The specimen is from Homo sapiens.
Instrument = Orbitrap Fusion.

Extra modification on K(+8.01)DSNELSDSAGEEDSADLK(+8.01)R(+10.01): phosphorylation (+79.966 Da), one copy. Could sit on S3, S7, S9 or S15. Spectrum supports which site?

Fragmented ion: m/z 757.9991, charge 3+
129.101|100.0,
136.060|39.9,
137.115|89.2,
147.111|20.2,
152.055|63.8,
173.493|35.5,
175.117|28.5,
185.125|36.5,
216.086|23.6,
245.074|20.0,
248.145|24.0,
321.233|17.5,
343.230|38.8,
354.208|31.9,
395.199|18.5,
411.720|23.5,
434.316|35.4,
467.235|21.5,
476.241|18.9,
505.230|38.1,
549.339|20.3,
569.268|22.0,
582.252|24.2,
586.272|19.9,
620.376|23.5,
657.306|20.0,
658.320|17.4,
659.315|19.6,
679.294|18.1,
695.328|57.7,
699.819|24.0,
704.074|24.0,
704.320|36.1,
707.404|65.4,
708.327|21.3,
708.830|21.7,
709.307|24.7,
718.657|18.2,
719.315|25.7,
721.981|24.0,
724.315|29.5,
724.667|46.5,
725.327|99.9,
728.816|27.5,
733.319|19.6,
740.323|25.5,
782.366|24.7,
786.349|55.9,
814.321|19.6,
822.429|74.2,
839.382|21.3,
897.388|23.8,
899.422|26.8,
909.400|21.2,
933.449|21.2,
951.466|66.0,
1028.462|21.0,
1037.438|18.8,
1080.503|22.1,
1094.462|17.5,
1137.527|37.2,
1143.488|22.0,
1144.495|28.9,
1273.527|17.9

It is S9, and not S7, that fits b7 at 782.366 and b8 at 897.388. Localization to S9 is in line with b5 at 582.252, b6 at 695.328 and b7 at 782.366; localization to S3 is not. The site that agrees with y6 at 707.404, y7 at 822.429 and y8 at 951.466 is S9 and not S15. The site of modification is S9; the peptide is K(+8.01)DSNELSDS(+79.97)AGEEDSADLK(+8.01)R(+10.01).

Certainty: high
Next best: K(+8.01)DSNELS(+79.97)DSAGEEDSADLK(+8.01)R(+10.01) (very low)
Annotated peaks for the leading candidate: 185.125 y1 | 321.233 y2 | 434.316 y3 | 549.339 y4 | 620.376 y5 | 707.404 y6 | 354.208 y6++ | 822.429 y7 | 411.720 y7++ | 951.466 y8 | 476.241 y8++ | 1080.503 y9 | 1137.527 y10 | 569.268 y10++ | 582.252 b5 | 695.328 b6 | 782.366 b7 | 897.388 b8 | 933.449 y8-H2O | 467.235 y8-H2O++ | 679.294 y12-H2O++ | 740.323 y14-H3PO4++ | 1037.438 b10-H3PO4 | 1094.462 b11-H3PO4 | 725.327 parent-H3PO4+++ | 245.074 int(ED)